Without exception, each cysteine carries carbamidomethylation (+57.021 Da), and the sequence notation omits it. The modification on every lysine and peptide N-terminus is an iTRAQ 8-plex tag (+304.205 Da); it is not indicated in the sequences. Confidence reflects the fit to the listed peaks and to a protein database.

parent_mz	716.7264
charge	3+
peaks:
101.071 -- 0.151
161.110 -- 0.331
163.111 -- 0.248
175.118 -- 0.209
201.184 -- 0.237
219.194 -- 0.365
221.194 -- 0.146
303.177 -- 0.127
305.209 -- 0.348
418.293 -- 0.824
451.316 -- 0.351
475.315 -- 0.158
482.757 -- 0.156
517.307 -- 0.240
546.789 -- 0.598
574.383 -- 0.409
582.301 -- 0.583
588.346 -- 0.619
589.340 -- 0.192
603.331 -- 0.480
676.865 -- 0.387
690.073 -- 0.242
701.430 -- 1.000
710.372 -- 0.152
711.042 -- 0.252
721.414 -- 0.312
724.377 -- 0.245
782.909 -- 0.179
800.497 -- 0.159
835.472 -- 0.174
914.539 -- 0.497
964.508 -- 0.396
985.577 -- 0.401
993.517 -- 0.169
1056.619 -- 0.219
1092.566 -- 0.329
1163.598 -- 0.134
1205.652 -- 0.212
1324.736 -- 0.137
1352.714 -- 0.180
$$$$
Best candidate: IGVM[Oxidation]GGEQAANVLATIQR
Reliability: near certain
Modified residues: oxidation on M4 | Chemical formula: C84[13C]7H158N27[15N]O29S | Calculated monoisotopic mass: 2147.1675 Da | Precursor mass error: -4.7 ppm | Explained intensity: 57% | Bond coverage: 15 of 17 | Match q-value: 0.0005 | Source protein: methylcrotonoyl-CoA carboxylase (PTTT1_LOCUS51736, A0A8J9XA21) | Residues: 502-519 | Taxon: Phaeodactylum tricornutum | Measured neutral mass: 2147.157 Da | Residues whose order the peaks leave open: T15-I16
Fragment annotation:
m/z 101.071: imm Q
m/z 175.118: y(1)
m/z 303.177: y(2)
m/z 418.293: b(1)
m/z 475.315: b(2)
m/z 517.307: y(4)
m/z 574.383: b(3)
m/z 588.346: y(5)
m/z 676.865: y(13)-H2O²⁺
m/z 701.430: y(6)
m/z 711.042: precursor-NH3³⁺
m/z 721.414: b(4)
m/z 800.497: y(7)
m/z 835.472: b(6)
m/z 914.539: y(8)
m/z 964.508: b(7)
m/z 985.577: y(9)
m/z 1056.619: y(10)
m/z 1092.566: b(8)
m/z 1163.598: b(9)
m/z 1352.714: y(13)-H2O

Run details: The analysed material came from Phaeodactylum tricornutum. Sample conditions: material: cells. The proteins were cleaved with trypsin. These spectra were measured on LTQ Orbitrap Velos.